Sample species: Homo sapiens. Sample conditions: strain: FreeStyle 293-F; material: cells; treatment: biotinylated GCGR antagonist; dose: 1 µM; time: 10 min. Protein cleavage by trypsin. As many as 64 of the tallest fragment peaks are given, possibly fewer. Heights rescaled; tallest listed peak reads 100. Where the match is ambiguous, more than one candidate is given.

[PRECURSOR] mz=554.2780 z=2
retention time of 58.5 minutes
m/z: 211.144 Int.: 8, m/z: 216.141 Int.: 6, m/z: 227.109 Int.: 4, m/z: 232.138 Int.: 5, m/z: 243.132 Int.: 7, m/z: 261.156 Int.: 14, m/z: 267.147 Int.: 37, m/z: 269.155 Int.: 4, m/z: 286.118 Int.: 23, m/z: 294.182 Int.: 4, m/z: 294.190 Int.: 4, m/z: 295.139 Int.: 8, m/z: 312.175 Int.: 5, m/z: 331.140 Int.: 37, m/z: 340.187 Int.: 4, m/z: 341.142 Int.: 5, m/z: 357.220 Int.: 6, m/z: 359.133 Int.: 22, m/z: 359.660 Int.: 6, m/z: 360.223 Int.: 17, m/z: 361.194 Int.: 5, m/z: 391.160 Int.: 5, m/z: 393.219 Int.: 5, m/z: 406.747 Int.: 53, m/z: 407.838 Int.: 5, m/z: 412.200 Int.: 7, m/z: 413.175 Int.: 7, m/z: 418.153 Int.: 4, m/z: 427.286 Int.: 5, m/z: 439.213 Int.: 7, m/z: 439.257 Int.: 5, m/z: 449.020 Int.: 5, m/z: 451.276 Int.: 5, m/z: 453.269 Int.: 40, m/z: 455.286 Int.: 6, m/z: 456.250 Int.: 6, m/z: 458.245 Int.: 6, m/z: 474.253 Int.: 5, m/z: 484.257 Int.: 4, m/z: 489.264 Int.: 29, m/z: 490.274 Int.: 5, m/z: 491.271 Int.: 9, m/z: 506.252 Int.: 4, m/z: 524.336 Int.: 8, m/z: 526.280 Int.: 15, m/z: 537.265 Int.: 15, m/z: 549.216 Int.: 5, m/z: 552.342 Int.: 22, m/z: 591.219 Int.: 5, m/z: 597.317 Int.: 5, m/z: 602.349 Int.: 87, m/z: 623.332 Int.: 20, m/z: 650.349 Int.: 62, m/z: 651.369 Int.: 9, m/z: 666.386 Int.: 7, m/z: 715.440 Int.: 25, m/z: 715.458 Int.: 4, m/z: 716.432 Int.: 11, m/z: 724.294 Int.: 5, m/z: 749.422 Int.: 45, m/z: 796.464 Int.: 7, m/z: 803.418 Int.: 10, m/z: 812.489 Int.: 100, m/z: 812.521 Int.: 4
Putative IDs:
* [+57.0215]-DWVLNEFK - 0.40
* D[+57.0215]WVLNEFK - 0.10
Localization is not certain.
Observed mass: 1106.541 Da
Assignments for the first candidate: y2 (294.182); a2 (331.140); b2 (359.133); y4 (537.265); y5 (650.349); y6 (749.422)